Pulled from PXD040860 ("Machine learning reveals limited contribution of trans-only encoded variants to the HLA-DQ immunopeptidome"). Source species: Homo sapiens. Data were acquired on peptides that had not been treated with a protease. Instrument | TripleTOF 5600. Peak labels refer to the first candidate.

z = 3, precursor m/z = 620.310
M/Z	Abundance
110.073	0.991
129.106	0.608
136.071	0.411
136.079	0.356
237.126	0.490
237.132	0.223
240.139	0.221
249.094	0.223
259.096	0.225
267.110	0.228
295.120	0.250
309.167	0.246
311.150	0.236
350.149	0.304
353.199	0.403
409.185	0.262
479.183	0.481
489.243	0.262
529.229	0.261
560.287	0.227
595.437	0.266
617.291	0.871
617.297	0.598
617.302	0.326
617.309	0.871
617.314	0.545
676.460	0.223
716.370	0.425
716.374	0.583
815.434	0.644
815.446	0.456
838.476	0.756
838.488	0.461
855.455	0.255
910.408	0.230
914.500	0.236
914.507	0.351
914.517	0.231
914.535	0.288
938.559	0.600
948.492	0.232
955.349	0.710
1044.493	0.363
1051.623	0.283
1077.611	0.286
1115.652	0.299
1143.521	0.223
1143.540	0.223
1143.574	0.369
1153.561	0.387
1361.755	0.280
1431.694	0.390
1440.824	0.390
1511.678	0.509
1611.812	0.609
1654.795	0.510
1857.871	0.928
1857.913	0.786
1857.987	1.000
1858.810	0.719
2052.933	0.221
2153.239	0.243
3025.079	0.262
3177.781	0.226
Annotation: y4 (489.243), y5 +A (560.287), y6 +G (617.302), y7 +V (716.370), y8 +V (815.434), y9 +V (914.507), y10 +Y (1077.611), b9 (1044.493), b10 +V (1143.540), b15 (1654.795), imm(H) (110.073)
Top hit: GFVEPDHYVVVGAQRDA
Match confidence: 0.99
Mods: none
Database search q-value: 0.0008
Neutral mass: 1857.908 Da
Residues the ladder does not order: G1-H7, Q14-R15, D16-A17